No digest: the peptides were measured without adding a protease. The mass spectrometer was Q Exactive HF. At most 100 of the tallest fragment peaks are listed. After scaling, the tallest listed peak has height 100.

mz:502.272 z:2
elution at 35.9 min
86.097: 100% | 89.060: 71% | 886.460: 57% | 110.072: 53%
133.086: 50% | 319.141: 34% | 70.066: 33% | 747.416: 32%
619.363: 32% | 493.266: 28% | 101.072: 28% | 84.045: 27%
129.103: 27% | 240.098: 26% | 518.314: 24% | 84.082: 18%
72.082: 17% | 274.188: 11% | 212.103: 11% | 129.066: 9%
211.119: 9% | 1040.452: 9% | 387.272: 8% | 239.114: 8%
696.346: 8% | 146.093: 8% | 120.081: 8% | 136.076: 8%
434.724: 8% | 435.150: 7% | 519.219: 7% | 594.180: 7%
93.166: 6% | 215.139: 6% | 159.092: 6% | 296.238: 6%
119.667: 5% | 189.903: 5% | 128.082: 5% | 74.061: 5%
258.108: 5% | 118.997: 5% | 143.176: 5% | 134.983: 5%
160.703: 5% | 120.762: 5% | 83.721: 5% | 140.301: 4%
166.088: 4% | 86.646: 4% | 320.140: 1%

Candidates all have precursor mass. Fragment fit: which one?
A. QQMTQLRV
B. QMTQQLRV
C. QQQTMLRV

C, which is QQQTMLRV. For the b and y ions, the match counts are 4 for A, 3 for B and 6 for C.

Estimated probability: 0.99
Fragment assignments: [(274.188, "y_2"), (387.272, "y_3"), (518.314, "y_4"), (619.363, "y_5"), (747.416, "y_6"), (886.460, "b_7"), (239.114, "b_2-H2O"), (240.098, "b_2-NH3"), (434.724, "b_7-H2O++"), (101.072, "a_1"), (493.266, "p-H2O++"), (72.082, "V immonium"), (74.061, "T immonium"), (84.045, "Q-NH3 immonium"), (86.097, "L/I immonium")]